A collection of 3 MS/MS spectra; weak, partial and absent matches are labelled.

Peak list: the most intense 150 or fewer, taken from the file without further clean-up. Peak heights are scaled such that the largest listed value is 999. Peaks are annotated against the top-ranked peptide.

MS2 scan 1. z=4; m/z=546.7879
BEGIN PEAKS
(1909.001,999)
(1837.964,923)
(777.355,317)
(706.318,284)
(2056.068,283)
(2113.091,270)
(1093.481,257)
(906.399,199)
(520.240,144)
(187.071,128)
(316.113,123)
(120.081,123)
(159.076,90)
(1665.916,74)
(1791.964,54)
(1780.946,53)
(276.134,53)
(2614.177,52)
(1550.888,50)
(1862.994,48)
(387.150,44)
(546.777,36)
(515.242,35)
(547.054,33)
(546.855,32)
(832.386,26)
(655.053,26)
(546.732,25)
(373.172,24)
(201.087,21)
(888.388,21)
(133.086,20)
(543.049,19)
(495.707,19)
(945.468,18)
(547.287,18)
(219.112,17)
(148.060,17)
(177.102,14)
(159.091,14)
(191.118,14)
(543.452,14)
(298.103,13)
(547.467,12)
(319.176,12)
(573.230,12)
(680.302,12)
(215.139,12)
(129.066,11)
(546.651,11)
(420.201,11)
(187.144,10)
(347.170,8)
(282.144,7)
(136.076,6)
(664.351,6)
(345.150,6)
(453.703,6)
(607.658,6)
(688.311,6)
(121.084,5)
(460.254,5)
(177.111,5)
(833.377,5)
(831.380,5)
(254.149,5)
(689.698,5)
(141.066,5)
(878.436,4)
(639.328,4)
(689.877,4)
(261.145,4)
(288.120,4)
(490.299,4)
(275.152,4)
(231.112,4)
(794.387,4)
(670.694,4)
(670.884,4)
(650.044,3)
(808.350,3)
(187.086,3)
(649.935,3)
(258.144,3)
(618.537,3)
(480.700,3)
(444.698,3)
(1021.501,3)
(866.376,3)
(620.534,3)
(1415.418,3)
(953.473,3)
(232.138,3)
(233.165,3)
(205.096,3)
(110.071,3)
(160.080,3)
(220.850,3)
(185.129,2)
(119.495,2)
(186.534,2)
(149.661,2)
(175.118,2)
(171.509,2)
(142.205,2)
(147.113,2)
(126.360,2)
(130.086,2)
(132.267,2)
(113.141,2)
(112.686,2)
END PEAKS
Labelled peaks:
175.118 → y(1)
1550.888 → y(14)
1665.916 → y(15)
1780.946 → y(16)
1837.964 → y(17)
1909.001 → y(18)
2056.068 → y(19)
2113.091 → y(20)
129.066 → b(2)
276.134 → b(3)
347.170 → b(4)
515.242 → b(11) 2+
319.176 → a(4)
159.076 → int DA-CO
177.102 → int GF-CO
187.071 → int DA
191.118 → int FA-CO
205.096 → int GF
219.112 → int FA
120.081 → Imm-F
121.084 → Imm-F 13C
160.080 → int DA-CO 13C
Best match: AGFAGDDAPRAVFPS[Formyl]IVGRPR (very low)
Precursor neutral mass: 2183.122 Da

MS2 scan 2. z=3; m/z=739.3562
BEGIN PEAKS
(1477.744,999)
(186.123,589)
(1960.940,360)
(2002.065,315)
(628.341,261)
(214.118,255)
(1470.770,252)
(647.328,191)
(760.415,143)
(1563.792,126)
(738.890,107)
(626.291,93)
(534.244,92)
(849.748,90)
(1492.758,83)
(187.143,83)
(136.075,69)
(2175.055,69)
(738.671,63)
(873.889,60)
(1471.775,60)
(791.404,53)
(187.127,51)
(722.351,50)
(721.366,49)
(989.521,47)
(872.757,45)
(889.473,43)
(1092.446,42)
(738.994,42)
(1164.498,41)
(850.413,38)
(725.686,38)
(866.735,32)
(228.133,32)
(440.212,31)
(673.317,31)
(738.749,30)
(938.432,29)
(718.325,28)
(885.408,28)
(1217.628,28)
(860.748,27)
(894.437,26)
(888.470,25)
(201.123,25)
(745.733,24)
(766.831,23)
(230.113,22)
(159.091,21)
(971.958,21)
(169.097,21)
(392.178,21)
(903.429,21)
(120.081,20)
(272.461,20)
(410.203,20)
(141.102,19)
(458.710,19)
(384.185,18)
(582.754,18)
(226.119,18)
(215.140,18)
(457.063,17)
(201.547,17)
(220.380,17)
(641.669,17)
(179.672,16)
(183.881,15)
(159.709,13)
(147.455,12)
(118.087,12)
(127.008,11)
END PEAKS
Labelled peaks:
534.244 → y(4)
647.328 → y(5)
760.415 → y(6)
888.470 → y(7)
989.521 → y(8)
1217.628 → y(10)
1470.770 → y(13)
214.118 → b(2)
186.123 → a(2)
226.119 → int APG
187.127 → a(2) 13C
1471.775 → y(13) 13C
Best match: NVEM[Oxidation]NAAPGVDLTQLLNNMR (high)
Matched intensity: 30% | Precursor neutral mass: 2215.047 Da

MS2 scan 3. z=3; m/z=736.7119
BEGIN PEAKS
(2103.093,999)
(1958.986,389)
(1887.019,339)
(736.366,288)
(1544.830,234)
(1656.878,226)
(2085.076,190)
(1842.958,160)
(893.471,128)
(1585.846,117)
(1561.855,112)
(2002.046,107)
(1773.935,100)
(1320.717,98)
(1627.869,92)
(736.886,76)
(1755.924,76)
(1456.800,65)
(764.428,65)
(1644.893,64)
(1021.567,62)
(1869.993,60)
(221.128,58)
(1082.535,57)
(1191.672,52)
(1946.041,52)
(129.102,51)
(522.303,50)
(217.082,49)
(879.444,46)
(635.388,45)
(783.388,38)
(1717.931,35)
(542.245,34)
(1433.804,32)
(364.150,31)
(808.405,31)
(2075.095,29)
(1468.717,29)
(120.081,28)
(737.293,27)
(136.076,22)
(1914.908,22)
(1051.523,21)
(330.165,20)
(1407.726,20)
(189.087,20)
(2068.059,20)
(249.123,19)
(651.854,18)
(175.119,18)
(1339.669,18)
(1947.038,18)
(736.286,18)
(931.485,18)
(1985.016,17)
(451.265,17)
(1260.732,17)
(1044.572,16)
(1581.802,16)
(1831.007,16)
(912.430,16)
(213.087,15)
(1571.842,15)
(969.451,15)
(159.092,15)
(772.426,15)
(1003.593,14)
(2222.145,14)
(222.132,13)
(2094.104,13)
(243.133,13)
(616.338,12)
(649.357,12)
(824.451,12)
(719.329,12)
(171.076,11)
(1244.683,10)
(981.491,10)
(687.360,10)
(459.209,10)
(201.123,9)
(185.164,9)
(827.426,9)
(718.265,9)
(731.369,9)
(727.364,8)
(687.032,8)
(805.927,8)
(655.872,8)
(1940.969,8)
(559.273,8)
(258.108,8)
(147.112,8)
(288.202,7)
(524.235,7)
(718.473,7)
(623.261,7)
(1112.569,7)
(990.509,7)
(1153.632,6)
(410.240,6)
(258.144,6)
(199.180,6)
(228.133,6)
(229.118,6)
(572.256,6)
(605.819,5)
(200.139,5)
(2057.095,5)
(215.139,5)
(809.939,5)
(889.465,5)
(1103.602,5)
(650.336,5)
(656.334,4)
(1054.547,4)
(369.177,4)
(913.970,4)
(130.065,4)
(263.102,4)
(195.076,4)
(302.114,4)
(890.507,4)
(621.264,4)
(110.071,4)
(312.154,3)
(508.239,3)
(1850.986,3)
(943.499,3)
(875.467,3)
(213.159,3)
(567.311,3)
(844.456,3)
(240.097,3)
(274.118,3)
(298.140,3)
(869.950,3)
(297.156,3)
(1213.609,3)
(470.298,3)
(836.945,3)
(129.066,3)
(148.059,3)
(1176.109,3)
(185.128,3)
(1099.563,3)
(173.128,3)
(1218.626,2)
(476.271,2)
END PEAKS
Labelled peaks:
175.119 → y(1)
288.202 → y(2)
451.265 → y(3)
522.303 → y(4)
635.388 → y(5)
764.428 → y(6)
893.471 → y(7)
1021.567 → y(8)
1191.672 → y(10)
1320.717 → y(11)
1433.804 → y(12)
1561.855 → y(13)
875.467 → y(14) 2+
217.082 → b(2)
330.165 → b(3)
459.209 → b(4)
651.854 → y(11)-H2O 2+
1544.830 → y(13)-NH3
772.426 → y(13)-H2O 2+
312.154 → b(3)-H2O
189.087 → a(2)
136.076 → Imm-Y
Best match: TDLEM[Carbamidomethyl]QIEGLKEELAYLR (low); alternatively TDLE[Carbamidomethyl]MQIEGLKEELAYLR (very low)
The peaks do not settle the modification site.
Precursor neutral mass: 2207.114 Da

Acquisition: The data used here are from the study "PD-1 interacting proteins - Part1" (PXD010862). Biological source: Mus musculus. The proteins had been digested by trypsin. Run on Orbitrap Fusion Lumos. Fragment peaks have been charge-reduced to 1+ wherever their charge could be determined.